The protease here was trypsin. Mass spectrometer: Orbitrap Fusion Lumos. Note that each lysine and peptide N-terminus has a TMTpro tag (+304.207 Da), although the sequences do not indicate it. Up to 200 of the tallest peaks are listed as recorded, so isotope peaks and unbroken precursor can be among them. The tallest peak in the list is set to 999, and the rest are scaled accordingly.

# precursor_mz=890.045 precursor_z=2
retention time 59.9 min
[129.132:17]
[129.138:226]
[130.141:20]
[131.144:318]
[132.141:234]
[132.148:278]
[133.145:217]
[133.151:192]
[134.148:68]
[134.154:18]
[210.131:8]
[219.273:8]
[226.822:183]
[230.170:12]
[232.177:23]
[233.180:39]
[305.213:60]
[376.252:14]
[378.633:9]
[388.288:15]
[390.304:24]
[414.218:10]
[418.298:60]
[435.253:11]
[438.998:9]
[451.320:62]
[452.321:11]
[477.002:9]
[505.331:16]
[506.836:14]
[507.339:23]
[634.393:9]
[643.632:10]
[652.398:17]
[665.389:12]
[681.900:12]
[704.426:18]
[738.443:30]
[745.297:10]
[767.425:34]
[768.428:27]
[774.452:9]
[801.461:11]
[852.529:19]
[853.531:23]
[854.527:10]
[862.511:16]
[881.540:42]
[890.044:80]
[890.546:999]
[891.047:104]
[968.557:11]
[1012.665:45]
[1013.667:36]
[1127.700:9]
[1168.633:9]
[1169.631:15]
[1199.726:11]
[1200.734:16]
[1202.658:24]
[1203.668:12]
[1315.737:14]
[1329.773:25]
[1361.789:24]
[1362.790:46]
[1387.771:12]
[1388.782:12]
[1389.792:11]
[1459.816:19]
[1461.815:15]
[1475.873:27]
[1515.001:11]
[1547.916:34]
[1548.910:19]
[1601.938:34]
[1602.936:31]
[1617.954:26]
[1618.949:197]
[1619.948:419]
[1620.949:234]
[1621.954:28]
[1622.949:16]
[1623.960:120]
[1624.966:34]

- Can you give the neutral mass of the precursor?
  The m/z less the proton mass (1.00728), all multiplied by 2, is 1778.075 Da.

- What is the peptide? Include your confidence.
  LSFDKEK
Confidence in the match: confident
Other contenders: -

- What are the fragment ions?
  131.144: reporter ion
132.148: reporter ion
132.141: reporter ion
129.138: reporter ion
133.145: reporter ion
133.151: reporter ion
890.044: precursor 2+
134.148: reporter ion
451.320: y1
418.298: b1
305.213: whole tag
1012.665: y3
881.540: precursor-NH3 2+
1013.667: y3 13C
767.425: b4
768.428: b4 13C
1361.789: y6
390.304: a1
130.141: reporter ion
134.154: reporter ion
129.132: reporter ion
652.398: b3
505.331: b2
1200.734: b5 13C
1199.726: b5
452.321: y1 13C
1127.700: y4
634.393: b3-H2O

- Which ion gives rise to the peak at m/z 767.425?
  m/z 767.425 is b4: the first 4 residues (LSFD), charge 1+.

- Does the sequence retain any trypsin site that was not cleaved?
  Cleavage did not occur after K5; the total is 1.

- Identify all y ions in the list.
  y1, y3, y4 and y6.